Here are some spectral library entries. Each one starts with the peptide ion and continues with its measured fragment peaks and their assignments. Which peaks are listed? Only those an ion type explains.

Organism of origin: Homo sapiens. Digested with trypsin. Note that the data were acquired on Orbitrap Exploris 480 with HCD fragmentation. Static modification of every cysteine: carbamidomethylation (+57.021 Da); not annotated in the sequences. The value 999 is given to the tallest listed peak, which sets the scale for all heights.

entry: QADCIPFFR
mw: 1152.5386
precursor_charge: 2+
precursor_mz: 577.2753
mz_array: [120.080, 133.043, 172.108, 175.118, 182.092, 183.077, 200.102, 276.066, 297.118, 298.101, 315.130, 458.136, 469.253, 549.279, 566.307, 568.269, 679.393, 839.416, 954.446, 1025.484]
intensity_array: [53, 63, 73, 106, 62, 45, 68, 54, 40, 45, 118, 85, 40, 59, 999, 639, 90, 152, 297, 78]
label: ["imm F", "imm C(cam)", "a2", "y1", "b2-18", "b2-17", "b2", "int. DC", "b3-18", "b3-17", "b3", "b4-17", "y3", "y4-17", "y4", "precursor-18^2", "y5", "y6", "y7", "y8"]
Estimated probability: 0.99